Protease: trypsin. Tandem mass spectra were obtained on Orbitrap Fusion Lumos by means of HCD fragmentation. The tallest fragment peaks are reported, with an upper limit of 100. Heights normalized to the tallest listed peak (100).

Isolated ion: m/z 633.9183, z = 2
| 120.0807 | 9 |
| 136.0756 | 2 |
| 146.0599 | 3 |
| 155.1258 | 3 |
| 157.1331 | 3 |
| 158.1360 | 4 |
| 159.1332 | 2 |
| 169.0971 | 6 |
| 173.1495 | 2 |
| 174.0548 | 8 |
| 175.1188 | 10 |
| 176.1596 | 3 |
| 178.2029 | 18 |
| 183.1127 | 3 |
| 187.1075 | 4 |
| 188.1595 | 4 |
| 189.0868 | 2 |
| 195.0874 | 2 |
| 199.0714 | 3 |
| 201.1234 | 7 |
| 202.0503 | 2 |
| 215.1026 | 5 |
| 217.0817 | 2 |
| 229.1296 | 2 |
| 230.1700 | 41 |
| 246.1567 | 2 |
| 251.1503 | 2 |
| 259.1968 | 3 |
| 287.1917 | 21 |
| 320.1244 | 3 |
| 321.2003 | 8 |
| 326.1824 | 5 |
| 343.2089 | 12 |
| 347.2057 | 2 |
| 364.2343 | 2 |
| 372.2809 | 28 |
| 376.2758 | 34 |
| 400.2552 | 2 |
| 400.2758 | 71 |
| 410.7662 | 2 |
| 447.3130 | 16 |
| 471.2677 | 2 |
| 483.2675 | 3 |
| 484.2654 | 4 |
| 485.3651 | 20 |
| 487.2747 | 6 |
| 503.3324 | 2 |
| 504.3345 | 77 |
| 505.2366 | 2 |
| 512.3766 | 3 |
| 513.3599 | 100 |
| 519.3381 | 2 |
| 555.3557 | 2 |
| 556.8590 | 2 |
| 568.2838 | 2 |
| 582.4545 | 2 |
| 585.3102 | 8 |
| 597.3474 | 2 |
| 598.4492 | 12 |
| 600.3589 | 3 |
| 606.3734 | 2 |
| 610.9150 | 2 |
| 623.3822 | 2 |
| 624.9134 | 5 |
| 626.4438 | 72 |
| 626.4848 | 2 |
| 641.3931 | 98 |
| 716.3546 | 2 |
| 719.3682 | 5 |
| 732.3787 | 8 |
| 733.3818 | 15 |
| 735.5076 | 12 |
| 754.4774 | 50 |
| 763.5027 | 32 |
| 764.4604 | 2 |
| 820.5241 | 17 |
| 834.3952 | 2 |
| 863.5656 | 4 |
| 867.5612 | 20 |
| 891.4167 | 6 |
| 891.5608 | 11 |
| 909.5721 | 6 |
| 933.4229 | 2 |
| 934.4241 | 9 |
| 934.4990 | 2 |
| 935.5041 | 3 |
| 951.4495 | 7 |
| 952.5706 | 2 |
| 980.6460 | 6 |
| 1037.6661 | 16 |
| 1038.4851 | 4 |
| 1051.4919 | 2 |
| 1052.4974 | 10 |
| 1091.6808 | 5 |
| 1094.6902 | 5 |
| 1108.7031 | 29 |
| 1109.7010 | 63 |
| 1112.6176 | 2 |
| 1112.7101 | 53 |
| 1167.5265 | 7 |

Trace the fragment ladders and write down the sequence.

At charge 2+, a precursor m/z of 633.9183 gives a neutral mass of 1265.822 Da.

Here is the y series, read from the C-terminus and starting from water plus a proton (19.018):
y1 376.2758: +357.2580 = K(+229.16)
y2 447.3130: +71.0372 = A
y3 504.3345: +57.0215 = G
y4 641.3931: +137.0586 = H
y5 754.4774: +113.0843 = L/I
y6 867.5612: +113.0838 = L/I
y7 980.6460: +113.0848 = L/I
Gap from the last y ion to MH+: 286.18 = G with the terminal +229.16

The b-ion series, read from the N-terminus, with a start of 1.007 (one proton):
b1 287.1917: +286.1844 = G with the terminal +229.16
b2 400.2758: +113.0841 = L/I
b3 513.3599: +113.0841 = L/I
b4 626.4438: +113.0839 = L/I
b5 763.5027: +137.0589 = H
b6 820.5241: +57.0214 = G
b7 891.5608: +71.0367 = A
Remainder from the last b ion to MH+ minus water: 357.26 = K(+229.16)

The assignment is (+229.16)-GLIIHGAK(+229.16), and calculation gives its mass as 1265.823 Da. The ladders do not distinguish L from I.

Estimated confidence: secure
Annotation: y1 (376.2758); y2 (447.3130); y3 (504.3345); y4 (641.3931); y4++ (321.2003); y5 (754.4774); y6 (867.5612); y7 (980.6460); b1 (287.1917); b2 (400.2758); b3 (513.3599); b4 (626.4438); b5 (763.5027); b6 (820.5241); b6++ (410.7662); b7 (891.5608); y4-H2O (623.3822); a1 (259.1968); a2 (372.2809); a3 (485.3651); a4 (598.4492); a5 (735.5076); a7 (863.5656); prec-H2O++ (624.9134); internal HG (195.0874); internal IH (251.1503); internal IIH (364.2343); tag ion (230.1700)